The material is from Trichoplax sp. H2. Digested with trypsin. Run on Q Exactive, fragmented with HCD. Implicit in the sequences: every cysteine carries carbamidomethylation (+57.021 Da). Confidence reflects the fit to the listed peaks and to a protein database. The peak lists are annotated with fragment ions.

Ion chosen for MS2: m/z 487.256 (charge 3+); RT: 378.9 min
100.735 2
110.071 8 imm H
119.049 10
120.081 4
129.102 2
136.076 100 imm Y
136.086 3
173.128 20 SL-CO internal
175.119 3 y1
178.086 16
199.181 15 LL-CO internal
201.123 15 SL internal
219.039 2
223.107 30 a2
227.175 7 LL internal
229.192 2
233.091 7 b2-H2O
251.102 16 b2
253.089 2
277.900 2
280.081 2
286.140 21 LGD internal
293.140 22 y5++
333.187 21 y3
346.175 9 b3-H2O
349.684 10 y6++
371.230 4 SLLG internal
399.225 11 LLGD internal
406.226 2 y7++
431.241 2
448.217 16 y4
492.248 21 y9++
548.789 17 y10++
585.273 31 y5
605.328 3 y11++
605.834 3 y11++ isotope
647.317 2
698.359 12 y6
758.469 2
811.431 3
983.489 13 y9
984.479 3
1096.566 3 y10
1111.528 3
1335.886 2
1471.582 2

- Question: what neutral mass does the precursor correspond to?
  M = (m/z − 1.00728) × 3 = 1458.746 Da.

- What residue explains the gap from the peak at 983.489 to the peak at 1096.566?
  Between the peaks lies a gap of 113.077, matching leucine or isoleucine (L/I), for which the residue mass is 113.084.

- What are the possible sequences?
  YSLLGDILHDTGR
Reliability: confident, 99%